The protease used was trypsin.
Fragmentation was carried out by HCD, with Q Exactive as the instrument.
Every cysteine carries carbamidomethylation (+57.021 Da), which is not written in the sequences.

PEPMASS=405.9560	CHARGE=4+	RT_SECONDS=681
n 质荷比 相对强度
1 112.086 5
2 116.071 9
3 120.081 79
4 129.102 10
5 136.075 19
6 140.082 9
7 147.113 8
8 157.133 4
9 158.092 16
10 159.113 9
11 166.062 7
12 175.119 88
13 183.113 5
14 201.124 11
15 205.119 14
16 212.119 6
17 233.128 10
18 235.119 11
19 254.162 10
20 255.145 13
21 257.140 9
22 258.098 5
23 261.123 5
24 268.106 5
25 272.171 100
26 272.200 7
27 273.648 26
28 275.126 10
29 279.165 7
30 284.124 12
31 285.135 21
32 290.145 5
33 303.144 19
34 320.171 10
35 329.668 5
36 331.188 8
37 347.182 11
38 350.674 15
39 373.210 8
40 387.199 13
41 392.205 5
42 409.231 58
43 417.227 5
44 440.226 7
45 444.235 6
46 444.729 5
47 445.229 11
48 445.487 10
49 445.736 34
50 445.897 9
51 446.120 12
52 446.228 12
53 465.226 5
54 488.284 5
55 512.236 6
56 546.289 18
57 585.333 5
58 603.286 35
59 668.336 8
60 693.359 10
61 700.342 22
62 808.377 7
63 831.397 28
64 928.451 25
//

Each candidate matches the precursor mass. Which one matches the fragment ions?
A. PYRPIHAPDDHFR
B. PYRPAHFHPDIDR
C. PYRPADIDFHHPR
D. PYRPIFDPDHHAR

C, peptide PYRPADIDFHHPR.

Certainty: high
Fragment annotation: 112.09 Imm-R-NH3 | 120.08 Imm-F | 136.08 Imm-Y | 158.09 y1-NH3 | 175.12 y1 | 205.12 y3^2 | 233.13 a2 | 235.12 internal HP | 254.16 y2-H2O | 255.15 y2-NH3 | 257.14 internal FH-CO | 261.12 b2 | 272.17 y2 | 273.65 y4^2 | 275.13 internal HH | 284.12 internal PAD | 285.14 internal FH | 320.17 internal YR | 347.18 y5^2 | 350.67 b6^2 | 392.21 y3-NH3 | 409.23 y3 | 417.23 b3 | 440.23 internal RPAD | 512.24 internal PADID | 546.29 y4 | 693.36 y5 | 700.34 b6 | 808.38 y6 | 928.45 b8